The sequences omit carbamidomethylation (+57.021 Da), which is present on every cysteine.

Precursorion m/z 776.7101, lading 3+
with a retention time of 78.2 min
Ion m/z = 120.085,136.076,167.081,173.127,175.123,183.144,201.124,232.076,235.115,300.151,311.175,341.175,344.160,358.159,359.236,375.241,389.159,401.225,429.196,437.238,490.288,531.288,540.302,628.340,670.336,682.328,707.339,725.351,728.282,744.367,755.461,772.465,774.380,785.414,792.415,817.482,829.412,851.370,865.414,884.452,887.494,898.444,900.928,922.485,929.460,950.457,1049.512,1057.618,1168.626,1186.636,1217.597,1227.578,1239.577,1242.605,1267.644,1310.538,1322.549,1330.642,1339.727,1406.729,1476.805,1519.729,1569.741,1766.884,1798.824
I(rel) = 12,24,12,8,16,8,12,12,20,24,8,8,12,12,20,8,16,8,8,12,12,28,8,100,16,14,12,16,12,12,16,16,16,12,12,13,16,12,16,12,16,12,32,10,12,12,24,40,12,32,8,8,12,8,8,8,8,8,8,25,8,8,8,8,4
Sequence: ADIEVACYGYEGIDAVKDALR (confident)
Mods: only the fixed ones
Calculated mass: 2327.1104 Da
Share of listed intensity explained: 32%
Residues whose order the peaks leave open: A1-I3, G9-Y10, G12-I13, A15-D18, A19-R21
Matched peaks:
mz,ion
136.076,imm(Y)
300.151,b3
358.159,DIE internal
359.236,y3
429.196,b4
772.465,y7
785.414,y14^2
865.414,y15^2
887.494,y8
900.928,y16^2
950.457,y17^2
1057.618,y10
1168.626,y11-H2O
1186.636,y11
1310.538,b12-H2O
1406.729,y13

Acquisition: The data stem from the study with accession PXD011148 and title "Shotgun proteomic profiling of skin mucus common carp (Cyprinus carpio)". In terms of species, the sample is from Cyprinus carpio. Recorded for this sample: material: skin mucus; treatment: Ichthyophthirius multifiliis exposure by cohabitation; time: 1 day post-exposure; group: exposed 1 day. Enzyme: trypsin. For these measurements the instrument was TripleTOF 5600.